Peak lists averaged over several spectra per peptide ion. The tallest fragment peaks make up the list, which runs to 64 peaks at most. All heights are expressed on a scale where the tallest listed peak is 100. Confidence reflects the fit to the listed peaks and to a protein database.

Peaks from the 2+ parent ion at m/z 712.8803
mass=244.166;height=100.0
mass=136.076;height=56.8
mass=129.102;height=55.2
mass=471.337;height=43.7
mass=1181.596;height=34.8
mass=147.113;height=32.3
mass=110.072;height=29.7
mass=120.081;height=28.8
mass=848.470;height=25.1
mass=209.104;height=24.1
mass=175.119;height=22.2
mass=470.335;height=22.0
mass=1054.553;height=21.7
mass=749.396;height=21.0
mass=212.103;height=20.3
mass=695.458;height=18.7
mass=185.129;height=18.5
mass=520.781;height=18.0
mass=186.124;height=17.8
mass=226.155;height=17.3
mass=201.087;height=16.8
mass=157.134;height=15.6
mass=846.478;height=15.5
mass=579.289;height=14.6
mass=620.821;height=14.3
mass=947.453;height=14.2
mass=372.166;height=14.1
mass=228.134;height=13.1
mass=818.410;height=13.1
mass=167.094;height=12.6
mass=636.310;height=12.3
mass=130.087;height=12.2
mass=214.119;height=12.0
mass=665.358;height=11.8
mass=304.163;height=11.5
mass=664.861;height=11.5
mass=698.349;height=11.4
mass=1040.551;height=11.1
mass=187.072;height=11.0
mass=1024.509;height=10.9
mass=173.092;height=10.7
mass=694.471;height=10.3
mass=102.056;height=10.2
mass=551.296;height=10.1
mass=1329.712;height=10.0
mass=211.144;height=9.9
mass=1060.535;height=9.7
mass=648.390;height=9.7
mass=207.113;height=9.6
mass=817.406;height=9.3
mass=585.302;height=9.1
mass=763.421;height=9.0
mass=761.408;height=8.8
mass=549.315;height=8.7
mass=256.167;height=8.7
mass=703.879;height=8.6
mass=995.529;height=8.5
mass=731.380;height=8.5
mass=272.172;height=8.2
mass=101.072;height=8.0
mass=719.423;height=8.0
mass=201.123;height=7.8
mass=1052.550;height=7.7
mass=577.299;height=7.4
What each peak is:
147.113	y1 +K
244.166	y2 +P
577.299	y5 +FGE
846.478	y8 +GIV
1040.551	y9 +H(cam)
520.781	y9(2+)
585.302	y10(2+) +E
620.821	y11(2+) +A
185.129	b2 +AL
256.167	b3 +A
579.289	b5 +EH(cam)
636.310	b6 +G
749.396	b7 +I
848.470	b8 +V
995.529	b9 +F
1052.550	b10 +G
1181.596	b11 +E
129.102	y1-H2O
130.087	y1-NH3
226.155	y2-H2O
731.380	b7-H2O
157.134	a2
551.296	a5
703.879	prec-H2O(2+)
173.092	int. AE-CO
187.072	int. GE
201.087	int. AE
304.163	int. VFG
102.056	imm E
110.072	imm H
120.081	imm F
Proposed sequence: ALAEH(cam)GIVFGEPK
Reliability: very strong
Theoretical neutral mass: 1423.7460 Da; Intensity explained: 55%; Bond coverage: 11 of 12; Protein match: Dihydrolipoyl dehydrogenase (lpdA, P0A9P0); Location: 68-80; Taxon: Escherichia coli; Order not shown by the fragments: A1-L2

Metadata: This sample is of Escherichia coli origin. The technique used to fragment the peptides was HCD.